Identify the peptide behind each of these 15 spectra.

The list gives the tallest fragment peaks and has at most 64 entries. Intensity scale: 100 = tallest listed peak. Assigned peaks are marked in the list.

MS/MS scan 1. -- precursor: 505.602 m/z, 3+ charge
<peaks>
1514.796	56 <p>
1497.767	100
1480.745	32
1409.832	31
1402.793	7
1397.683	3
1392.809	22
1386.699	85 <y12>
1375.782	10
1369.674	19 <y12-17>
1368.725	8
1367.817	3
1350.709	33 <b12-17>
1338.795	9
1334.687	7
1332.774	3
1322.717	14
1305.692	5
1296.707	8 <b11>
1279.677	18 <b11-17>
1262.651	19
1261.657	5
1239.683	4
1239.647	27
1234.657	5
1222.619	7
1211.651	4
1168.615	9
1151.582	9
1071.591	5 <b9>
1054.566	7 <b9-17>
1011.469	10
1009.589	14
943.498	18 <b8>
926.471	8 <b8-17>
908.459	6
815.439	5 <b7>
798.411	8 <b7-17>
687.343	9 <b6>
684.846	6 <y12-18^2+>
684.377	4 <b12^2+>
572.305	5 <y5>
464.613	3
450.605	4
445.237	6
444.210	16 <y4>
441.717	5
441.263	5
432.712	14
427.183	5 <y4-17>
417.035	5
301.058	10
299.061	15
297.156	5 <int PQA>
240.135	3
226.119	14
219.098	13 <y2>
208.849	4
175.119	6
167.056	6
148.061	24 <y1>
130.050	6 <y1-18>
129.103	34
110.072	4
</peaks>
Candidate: KGSREEKQKPQAE
Reliability: 0.99
Matched intensity: 41% | Bond coverage: 7 of 12 | Observed mass: 1513.784 Da | Stretches of unproven order: G2-E6, P10-Q11

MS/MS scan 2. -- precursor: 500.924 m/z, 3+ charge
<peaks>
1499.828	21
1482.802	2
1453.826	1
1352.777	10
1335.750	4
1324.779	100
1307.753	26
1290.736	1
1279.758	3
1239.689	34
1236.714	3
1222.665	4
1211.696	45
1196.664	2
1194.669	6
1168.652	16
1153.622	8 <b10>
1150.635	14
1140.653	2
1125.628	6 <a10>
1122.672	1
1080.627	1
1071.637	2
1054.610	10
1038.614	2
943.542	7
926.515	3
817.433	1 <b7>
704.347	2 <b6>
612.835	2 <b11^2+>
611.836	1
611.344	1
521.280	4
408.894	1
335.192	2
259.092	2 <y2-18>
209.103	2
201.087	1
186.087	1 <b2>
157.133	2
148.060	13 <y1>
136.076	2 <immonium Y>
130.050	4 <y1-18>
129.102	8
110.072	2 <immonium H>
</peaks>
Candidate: GQRYQALKAHAEE
Reliability: 0.90
Matched intensity: 11% | Bond coverage: 6 of 12 | Observed mass: 1499.750 Da | Stretches of unproven order: G1-Q2, R3-A6, K8-H10

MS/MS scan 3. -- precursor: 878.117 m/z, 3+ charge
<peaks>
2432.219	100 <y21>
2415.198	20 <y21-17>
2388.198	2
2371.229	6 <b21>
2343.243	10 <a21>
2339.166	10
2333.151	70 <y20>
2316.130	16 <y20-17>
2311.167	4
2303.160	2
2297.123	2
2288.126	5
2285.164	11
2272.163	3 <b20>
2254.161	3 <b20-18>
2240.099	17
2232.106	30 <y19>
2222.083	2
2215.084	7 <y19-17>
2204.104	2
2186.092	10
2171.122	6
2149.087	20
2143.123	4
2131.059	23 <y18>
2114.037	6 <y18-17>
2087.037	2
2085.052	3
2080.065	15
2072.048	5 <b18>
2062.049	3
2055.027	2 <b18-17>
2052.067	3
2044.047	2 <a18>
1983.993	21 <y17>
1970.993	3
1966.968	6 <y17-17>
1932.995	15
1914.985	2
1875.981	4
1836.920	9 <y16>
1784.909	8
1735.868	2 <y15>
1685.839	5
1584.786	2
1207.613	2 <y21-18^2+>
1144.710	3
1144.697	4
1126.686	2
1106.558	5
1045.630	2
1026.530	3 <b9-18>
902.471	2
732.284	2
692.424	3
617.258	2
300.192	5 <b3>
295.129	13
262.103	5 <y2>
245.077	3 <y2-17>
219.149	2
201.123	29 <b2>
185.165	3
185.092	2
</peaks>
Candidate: TVVTTFFTFARQEGRKDSLSVNE
Reliability: 0.90
Matched intensity: 65% | Bond coverage: 10 of 22 | Observed mass: 2631.329 Da | Stretches of unproven order: T1-V2, F9-S18, L19-S20, N22-E23

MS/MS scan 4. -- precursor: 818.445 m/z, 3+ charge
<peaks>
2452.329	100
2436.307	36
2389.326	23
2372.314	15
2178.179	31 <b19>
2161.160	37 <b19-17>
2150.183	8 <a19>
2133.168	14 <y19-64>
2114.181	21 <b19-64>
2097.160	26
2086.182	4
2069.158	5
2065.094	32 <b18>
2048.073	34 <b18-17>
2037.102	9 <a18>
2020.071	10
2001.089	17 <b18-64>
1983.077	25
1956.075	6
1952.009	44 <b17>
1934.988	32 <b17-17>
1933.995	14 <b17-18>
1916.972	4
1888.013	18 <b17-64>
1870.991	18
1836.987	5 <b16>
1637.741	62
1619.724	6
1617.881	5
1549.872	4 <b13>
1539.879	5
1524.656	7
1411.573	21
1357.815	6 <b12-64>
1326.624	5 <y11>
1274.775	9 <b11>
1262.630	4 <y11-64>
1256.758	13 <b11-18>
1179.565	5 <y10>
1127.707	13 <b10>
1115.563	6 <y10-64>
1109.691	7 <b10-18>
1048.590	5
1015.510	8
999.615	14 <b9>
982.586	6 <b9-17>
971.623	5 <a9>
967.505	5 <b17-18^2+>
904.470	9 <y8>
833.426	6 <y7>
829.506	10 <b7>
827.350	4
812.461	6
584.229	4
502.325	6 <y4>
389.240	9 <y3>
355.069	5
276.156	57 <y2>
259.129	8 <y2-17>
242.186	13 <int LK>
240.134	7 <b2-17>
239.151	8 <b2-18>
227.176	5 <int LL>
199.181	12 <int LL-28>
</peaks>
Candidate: QKGFRLVGLKFM(+15.99)QASEDLLKE
Reliability: 0.99
Matched intensity: 58% | Bond coverage: 10 of 20 | Observed mass: 2452.313 Da | Stretches of unproven order: Q1-V7, G8-L9, M12-Q13, S15-E16, K20-E21

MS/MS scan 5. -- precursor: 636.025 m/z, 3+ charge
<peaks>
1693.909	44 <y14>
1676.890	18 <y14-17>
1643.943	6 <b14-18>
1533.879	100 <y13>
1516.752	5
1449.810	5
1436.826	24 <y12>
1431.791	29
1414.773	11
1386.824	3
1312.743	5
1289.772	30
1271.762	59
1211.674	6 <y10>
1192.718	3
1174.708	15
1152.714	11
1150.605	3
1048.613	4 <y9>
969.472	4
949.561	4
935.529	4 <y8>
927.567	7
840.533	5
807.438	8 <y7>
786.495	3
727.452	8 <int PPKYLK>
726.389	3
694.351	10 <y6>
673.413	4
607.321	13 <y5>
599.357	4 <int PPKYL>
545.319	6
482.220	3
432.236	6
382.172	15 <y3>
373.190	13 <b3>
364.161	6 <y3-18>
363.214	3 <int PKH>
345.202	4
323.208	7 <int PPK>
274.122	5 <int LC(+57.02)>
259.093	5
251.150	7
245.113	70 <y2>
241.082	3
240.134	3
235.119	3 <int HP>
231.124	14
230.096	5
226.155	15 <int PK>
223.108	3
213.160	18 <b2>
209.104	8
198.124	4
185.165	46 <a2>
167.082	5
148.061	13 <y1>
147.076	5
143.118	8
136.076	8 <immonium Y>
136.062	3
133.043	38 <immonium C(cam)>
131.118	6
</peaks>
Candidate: VLC(+57.02)PPKYLKLSPKHPE
Reliability: 0.99
Matched intensity: 63% | Bond coverage: 12 of 15 | Observed mass: 1905.053 Da | Stretches of unproven order: V1-L2, P5-K6, P12-K13

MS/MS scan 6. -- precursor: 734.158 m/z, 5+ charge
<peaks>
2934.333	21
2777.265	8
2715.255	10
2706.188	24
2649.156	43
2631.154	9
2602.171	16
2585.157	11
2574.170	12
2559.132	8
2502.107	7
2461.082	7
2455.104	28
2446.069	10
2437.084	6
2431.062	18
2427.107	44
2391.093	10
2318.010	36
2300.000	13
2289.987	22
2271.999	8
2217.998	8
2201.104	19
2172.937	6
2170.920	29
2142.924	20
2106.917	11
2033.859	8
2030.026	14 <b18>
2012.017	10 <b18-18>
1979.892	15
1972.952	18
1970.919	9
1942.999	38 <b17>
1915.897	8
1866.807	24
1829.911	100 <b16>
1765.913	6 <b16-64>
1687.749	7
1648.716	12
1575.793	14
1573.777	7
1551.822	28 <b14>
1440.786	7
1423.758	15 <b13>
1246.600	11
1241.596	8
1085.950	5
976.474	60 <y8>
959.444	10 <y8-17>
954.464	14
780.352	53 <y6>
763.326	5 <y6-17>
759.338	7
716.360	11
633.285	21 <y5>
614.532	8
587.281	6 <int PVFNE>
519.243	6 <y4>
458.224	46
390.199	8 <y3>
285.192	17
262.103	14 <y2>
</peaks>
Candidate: SKGKITYLKGEAM(+15.99)QYDLSTTGGNSGSPVFNEKNE
Reliability: 0.90
Matched intensity: 35% | Bond coverage: 11 of 33 | Observed mass: 3665.754 Da | Stretches of unproven order: S1-M13, Y15-D16, T19-S26, P27-V28, N33-E34

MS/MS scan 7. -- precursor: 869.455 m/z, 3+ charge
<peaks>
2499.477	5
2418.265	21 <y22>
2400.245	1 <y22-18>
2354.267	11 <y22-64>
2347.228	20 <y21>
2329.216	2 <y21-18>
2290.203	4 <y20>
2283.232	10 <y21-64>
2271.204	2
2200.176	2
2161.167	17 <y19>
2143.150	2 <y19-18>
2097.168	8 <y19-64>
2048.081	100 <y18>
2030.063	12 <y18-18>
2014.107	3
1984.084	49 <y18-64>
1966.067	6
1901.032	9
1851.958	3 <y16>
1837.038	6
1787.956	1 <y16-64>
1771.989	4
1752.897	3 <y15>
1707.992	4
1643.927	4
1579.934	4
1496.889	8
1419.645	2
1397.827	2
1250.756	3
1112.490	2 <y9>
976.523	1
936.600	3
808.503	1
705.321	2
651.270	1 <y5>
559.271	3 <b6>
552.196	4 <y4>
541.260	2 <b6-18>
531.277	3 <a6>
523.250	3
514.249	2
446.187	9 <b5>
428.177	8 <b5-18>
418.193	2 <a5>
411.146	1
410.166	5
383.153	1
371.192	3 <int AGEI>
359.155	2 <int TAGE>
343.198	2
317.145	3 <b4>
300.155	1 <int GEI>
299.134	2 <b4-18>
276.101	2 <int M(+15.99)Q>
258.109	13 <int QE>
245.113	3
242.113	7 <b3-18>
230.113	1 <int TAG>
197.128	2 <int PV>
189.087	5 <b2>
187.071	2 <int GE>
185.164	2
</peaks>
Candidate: STAGEIPVVAIRTAKGEKFVM(+15.99)QEE
Reliability: 0.90
Matched intensity: 80% | Bond coverage: 10 of 23 | Observed mass: 2605.343 Da | Stretches of unproven order: S1-T2, P7-V8, A10-K15, G16-F19, M21-E24

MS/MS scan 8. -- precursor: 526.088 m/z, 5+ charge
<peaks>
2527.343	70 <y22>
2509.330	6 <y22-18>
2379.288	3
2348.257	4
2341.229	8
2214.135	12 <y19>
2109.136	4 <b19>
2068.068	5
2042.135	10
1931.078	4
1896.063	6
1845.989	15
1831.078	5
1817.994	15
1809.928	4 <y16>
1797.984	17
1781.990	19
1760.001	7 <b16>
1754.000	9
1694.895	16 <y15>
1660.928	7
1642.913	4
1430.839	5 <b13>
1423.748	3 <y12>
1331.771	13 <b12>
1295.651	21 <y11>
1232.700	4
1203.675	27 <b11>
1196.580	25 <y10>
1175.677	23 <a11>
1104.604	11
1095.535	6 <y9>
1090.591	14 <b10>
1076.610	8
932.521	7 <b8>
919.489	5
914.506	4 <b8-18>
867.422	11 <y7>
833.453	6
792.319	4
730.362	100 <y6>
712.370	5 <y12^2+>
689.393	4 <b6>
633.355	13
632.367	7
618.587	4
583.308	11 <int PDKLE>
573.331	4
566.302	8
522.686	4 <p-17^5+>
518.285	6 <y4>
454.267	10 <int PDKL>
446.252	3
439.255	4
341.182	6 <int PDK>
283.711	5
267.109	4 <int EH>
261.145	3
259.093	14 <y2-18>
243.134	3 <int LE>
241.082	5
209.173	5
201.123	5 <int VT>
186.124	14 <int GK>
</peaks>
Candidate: VGKKFEKDTGIKVTVEHPDKLEE
Reliability: 0.99
Matched intensity: 67% | Bond coverage: 13 of 22 | Observed mass: 2625.404 Da | Stretches of unproven order: G2-K4, F5-E6, T9-G10, V15-E16, P18-D19, K20-E23

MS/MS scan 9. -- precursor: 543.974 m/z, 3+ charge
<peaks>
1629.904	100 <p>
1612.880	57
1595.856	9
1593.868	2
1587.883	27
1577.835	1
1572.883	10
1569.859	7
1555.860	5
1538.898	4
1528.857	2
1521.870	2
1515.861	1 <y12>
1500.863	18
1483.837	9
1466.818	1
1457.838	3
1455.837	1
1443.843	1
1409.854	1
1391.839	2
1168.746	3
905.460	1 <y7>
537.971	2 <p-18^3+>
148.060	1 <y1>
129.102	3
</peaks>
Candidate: NKRAVRRLRTAC(+57.02)E
Reliability: 0.90
Matched intensity: 38% | Bond coverage: 3 of 12 | Observed mass: 1628.900 Da | Stretches of unproven order: K2-R6, R7-C12

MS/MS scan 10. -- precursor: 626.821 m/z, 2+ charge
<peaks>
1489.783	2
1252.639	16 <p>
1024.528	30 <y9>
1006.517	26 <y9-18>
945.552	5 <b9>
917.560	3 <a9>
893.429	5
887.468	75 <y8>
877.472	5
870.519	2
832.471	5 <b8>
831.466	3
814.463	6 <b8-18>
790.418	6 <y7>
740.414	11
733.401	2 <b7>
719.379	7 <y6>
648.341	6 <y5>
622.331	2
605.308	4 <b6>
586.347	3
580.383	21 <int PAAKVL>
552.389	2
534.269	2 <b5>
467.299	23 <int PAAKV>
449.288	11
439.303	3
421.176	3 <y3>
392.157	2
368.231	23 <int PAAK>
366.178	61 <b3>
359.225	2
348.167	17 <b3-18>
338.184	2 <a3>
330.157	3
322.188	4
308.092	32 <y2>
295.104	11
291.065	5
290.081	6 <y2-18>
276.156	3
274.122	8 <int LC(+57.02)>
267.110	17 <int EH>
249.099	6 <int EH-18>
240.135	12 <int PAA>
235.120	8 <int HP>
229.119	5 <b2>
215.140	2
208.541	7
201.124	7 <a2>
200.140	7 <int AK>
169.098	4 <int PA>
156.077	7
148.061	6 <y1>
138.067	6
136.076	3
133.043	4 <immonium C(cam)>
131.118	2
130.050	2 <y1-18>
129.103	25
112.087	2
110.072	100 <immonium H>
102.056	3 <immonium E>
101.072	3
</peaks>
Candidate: VEHPAAKVLC(+57.02)E
Reliability: 0.99
Matched intensity: 81% | Bond coverage: 9 of 10 | Observed mass: 1251.627 Da | Stretches of unproven order: V1-E2

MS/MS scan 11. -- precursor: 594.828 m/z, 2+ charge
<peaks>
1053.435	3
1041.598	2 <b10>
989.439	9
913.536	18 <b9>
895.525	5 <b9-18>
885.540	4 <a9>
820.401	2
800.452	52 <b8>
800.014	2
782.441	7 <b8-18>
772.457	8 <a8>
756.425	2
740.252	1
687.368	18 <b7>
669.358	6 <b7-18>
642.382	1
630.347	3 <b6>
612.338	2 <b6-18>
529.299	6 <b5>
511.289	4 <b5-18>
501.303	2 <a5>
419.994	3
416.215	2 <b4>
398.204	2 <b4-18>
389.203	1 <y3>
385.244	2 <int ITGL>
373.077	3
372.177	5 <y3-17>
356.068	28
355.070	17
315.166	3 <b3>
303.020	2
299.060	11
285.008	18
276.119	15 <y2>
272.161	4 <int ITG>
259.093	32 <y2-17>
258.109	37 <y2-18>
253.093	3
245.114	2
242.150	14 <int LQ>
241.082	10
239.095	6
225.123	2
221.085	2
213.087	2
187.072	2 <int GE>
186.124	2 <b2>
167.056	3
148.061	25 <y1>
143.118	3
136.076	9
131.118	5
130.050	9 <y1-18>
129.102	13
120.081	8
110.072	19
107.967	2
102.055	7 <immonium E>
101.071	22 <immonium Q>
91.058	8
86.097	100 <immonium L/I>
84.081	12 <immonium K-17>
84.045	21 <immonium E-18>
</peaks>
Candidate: KGETITGLLQE
Reliability: 0.99
Matched intensity: 70% | Bond coverage: 9 of 10 | Observed mass: 1187.641 Da | Stretches of unproven order: K1-G2

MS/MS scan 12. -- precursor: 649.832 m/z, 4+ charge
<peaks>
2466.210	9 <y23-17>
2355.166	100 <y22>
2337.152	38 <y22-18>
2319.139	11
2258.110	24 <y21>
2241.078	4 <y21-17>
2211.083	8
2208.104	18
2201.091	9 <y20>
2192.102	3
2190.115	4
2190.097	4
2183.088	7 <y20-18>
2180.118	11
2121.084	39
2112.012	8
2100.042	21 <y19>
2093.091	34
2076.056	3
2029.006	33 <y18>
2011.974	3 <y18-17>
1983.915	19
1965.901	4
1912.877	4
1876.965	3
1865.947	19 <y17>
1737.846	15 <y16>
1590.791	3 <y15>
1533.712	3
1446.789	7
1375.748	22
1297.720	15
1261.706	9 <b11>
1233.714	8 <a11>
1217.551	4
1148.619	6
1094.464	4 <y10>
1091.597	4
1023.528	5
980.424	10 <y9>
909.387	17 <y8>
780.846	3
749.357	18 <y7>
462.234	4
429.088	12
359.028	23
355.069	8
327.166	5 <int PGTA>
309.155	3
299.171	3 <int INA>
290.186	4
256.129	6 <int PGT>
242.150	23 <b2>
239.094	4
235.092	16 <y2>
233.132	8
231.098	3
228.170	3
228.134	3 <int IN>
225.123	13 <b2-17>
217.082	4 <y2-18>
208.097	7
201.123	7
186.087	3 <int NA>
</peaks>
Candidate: LQPGTAYKFRVAGINAC(+57.02)GRGPFSE
Reliability: 0.99
Matched intensity: 57% | Bond coverage: 14 of 23 | Observed mass: 2595.299 Da | Stretches of unproven order: L1-Q2, R10-V11, A12-I14, G18-F22, S23-E24

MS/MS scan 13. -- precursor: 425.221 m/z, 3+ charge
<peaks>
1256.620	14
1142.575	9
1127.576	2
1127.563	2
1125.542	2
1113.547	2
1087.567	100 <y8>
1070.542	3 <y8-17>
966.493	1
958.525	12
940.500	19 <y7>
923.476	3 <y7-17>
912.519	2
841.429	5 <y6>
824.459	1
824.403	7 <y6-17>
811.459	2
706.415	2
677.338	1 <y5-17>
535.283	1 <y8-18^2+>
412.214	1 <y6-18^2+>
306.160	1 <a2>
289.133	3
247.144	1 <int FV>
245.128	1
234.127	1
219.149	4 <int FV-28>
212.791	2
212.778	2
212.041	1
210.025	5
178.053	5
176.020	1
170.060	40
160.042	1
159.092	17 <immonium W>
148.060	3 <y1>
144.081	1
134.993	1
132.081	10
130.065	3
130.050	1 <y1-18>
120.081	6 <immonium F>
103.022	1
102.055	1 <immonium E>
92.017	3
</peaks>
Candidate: WFVFRRYAE
Reliability: 0.99
Matched intensity: 57% | Bond coverage: 4 of 8 | Observed mass: 1272.641 Da | Stretches of unproven order: F4-A8

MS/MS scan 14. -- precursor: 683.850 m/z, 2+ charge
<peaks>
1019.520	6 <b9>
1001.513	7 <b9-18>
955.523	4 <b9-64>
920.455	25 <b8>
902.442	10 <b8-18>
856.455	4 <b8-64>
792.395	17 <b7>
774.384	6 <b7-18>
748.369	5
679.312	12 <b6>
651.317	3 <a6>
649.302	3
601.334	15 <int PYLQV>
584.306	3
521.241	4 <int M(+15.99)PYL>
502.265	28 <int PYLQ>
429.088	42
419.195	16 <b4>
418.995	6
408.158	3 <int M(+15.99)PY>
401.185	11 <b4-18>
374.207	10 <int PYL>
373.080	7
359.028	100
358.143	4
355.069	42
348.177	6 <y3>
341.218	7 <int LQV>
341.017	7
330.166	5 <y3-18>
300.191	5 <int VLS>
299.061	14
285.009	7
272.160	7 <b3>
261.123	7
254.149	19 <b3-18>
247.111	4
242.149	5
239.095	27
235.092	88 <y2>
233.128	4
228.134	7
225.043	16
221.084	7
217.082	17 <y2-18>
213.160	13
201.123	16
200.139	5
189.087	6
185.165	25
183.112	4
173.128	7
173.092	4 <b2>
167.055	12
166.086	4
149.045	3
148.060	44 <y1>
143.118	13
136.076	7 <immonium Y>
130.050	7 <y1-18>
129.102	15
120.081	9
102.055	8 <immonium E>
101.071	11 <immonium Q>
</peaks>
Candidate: ATVM(+15.99)PYLQVLSE
Reliability: 0.99
Matched intensity: 48% | Bond coverage: 9 of 11 | Observed mass: 1365.685 Da | Stretches of unproven order: A1-T2, P5-Y6

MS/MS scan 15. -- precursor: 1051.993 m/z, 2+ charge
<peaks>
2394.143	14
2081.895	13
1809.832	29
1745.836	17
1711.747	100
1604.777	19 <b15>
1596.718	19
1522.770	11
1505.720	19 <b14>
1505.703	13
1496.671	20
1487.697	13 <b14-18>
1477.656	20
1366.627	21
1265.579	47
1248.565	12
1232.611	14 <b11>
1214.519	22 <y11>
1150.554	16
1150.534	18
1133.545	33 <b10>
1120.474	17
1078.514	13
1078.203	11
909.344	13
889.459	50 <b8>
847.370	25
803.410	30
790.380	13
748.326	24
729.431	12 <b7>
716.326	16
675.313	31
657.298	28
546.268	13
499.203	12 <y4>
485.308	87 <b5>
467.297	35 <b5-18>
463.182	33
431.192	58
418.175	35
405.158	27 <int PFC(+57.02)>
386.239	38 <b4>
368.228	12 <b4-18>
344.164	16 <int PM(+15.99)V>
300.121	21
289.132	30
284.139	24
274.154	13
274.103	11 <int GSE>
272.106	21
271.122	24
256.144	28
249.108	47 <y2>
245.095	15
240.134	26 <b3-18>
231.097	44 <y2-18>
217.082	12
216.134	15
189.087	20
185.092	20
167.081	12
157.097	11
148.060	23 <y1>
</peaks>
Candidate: LGSKVPFC(+57.02)PM(+15.99)VGSEVYSTE
Reliability: 0.99
Matched intensity: 36% | Bond coverage: 10 of 18 | Observed mass: 2101.971 Da | Stretches of unproven order: L1-K4, P6-F7, P9-M10, G12-E14, Y16-S17

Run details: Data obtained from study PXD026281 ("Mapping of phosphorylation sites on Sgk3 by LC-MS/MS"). Material from Homo sapiens was analysed. The study maps phosphorylation sites on recombinant human Sgk3 kinase purified from two expression hosts, insect Sf9 cells and human HEK 293T cells, to check stimulation loop, turn motif and hydrophobic motif phosphorylation. Each purified protein was digested with GluC and analysed by LC-MS/MS. For digestion, Glu-C was used. Mass spectrometer used: Q Exactive. Note that fragments of known charge are reported as if singly charged.